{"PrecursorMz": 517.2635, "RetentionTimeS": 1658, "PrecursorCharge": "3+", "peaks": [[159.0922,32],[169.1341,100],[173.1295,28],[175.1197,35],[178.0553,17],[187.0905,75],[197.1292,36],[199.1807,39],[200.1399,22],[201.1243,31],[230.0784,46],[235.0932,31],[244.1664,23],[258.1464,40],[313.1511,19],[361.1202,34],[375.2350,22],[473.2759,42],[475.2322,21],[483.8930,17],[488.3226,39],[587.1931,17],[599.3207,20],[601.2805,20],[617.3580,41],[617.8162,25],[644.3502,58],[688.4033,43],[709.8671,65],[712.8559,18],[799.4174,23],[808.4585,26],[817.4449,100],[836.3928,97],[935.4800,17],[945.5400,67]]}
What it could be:
1. MMDNIKEAEISLR 99%
Molecular formula: C64H112N18O22S2
Explained intensity: 52%
Observed mass: 1548.769 Da
Fragment ions:
m/z 173.1295: IS-CO internal
m/z 175.1197: y1
m/z 201.1243: IS internal
m/z 230.0784: DN internal
m/z 235.0932: a2
m/z 258.1464: KE internal
m/z 361.1202: MDN internal
m/z 375.2350: y3
m/z 473.2759: y8(2+)
m/z 488.3226: y4
m/z 617.3580: y5
m/z 644.3502: y11(2+)
m/z 688.4033: y6
m/z 709.8671: y12(2+)
m/z 817.4449: y7
m/z 945.5400: y8

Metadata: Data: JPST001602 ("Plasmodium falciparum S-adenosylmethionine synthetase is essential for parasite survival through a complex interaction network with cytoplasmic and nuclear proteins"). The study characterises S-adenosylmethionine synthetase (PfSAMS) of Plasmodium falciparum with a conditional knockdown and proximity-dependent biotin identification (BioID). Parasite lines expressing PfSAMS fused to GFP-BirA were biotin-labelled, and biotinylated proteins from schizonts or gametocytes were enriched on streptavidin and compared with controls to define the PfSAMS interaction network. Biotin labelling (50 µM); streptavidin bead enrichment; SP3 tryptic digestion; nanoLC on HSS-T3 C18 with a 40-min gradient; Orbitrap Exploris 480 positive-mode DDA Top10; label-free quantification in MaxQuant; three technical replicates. Experimental condition: organism: Plasmodium falciparum; strain: NF54; extract: streptavidin pull-down of biotinylated proteins; method: nanoLC-MS/MS Orbitrap Exploris 480 DDA positive mode. The peptides come from proteins digested with trypsin. For these spectra the fragmentation method was HCD.